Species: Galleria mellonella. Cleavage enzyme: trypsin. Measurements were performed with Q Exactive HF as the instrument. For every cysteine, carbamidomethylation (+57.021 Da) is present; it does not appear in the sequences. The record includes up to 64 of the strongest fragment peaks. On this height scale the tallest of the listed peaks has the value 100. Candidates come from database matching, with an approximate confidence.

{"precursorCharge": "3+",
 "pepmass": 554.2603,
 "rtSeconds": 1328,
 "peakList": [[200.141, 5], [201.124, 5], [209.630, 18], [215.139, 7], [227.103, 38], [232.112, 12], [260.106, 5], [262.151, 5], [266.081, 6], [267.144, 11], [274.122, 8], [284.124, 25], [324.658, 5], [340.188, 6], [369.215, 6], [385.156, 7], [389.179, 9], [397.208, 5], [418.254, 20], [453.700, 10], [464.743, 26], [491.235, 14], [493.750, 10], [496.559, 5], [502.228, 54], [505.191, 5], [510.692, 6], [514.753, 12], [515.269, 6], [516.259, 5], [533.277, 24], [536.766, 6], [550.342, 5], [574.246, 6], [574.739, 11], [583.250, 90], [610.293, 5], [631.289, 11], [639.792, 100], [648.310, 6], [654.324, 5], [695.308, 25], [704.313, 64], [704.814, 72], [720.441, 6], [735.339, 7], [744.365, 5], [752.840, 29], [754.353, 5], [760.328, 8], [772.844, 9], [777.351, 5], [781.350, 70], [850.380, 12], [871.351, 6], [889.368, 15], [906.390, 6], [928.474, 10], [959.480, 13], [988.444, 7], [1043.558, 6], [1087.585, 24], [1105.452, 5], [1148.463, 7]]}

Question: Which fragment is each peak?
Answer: 209.630 y3^2, 227.103 PE internal, 232.112 CV-CO internal, 260.106 CV internal, 267.144 y4^2, 274.122 IC internal, 284.124 GPE internal, 324.658 y5^2, 340.188 PEI internal, 389.179 y6^2, 397.208 GPEI internal, 418.254 y3, 453.700 y7^2, 502.228 y12^3, 515.269 y4-H2O, 516.259 y4-NH3, 533.277 y4, 574.246 y9-H2O^2, 574.739 y9-NH3^2, 583.250 y9^2, 639.792 y10^2, 648.310 y5, 695.308 y11-H2O^2, 704.313 y11^2, 704.814 y11^2 isotope, 752.840 y12^2, 760.328 y6-NH3, 772.844 y13-NH3^2, 777.351 y6, 781.350 y13^2, 889.368 y7-NH3, 906.390 y7, 988.444 y8-NH3, 1148.463 y9-NH3

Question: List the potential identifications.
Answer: VGPEICVEEDDSRR
ID confidence: 99%